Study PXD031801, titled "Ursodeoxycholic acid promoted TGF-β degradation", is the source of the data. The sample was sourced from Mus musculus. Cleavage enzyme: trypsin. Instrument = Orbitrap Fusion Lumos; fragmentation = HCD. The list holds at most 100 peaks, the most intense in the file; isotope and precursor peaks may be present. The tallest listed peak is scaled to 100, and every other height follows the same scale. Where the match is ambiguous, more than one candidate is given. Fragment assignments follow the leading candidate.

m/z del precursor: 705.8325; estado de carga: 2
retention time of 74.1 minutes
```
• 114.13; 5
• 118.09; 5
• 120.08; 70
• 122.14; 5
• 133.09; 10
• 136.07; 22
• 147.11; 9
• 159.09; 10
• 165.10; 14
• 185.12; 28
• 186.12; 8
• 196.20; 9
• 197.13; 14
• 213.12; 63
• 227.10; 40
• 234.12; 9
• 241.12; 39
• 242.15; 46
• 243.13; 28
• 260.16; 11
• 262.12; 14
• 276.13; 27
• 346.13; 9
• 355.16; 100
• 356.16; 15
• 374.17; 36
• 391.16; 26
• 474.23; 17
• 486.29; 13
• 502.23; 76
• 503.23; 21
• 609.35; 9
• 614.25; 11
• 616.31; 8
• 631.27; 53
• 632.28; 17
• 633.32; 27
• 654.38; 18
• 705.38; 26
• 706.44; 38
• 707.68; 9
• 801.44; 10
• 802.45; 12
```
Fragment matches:
260.16: y(2)+ +QL
633.32: y(5)+ +PEF
241.12: b(2)+ +[+26.0157]-DV
355.16: b(3)+ +N
502.23: b(4)+ +F
631.27: b(5)+ +E
242.15: y(2)-H2O+
243.13: y(2)-NH3+
614.25: b(5)-NH3+
213.12: a(2)+
474.23: a(4)+
227.10: PE internal
234.12: NF-CO internal
262.12: NF internal
276.13: FQ internal
356.16: EFP-H2O internal
374.17: EFP internal
391.16: NFE internal
120.08: imm(F)
503.23: b(4)+ isotope
632.28: b(5)+ isotope
Sequence: [+26.0157]-DVNFEFPEFQL (confidence 0.90)
Modified residues: an acetaldehyde adduct on the N-terminus; Precursor error: +0.1 ppm; Bonds covered: 6 of 10; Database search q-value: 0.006; Taxon: Mus musculus